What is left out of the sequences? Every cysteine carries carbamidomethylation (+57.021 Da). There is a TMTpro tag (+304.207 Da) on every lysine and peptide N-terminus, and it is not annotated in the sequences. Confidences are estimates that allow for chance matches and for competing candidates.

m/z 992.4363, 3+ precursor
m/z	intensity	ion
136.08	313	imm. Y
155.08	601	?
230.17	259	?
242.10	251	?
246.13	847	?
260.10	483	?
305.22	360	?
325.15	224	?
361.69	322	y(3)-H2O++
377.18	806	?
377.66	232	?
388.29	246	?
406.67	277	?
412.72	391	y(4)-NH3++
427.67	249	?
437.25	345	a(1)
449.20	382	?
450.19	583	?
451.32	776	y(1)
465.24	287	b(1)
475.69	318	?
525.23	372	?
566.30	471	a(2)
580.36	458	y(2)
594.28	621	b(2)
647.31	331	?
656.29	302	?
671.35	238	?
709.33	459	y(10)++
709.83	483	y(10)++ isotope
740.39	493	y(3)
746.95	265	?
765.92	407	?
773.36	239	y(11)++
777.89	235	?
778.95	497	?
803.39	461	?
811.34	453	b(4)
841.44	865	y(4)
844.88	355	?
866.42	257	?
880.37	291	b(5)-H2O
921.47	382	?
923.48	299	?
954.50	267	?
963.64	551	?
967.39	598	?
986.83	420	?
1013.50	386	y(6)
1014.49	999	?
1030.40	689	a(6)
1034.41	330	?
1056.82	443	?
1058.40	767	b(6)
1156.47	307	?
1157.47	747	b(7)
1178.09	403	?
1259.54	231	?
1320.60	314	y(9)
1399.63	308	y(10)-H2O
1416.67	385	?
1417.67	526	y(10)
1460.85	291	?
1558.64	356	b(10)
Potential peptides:
- CECGSCVCIQPGSYGDTCEK: high, 99%
PTMs: only the fixed ones
Elemental formula: C107[13C]14H193N29[15N]4O43S5
Theoretical neutral mass: 2974.2885 Da
Precursor mass error: -0.5 ppm
Source protein: Integrin beta-3 (ITGB3, P05106)
Protein's organism: Homo sapiens
Observed mass: 2974.287 Da

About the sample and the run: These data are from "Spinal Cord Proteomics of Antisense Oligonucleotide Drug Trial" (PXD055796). Sample organism: Homo sapiens. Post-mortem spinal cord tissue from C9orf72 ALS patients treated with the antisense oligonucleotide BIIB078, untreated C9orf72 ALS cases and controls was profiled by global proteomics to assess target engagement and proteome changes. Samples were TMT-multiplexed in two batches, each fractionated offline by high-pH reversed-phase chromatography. Recorded for this sample: run type: fraction series; material: spinal cord tissue; extract: high-pH reversed-phase peptide fraction; fraction: 57. Protease for the digest: trypsin. Data were collected with HCD fragmentation on Orbitrap Astral.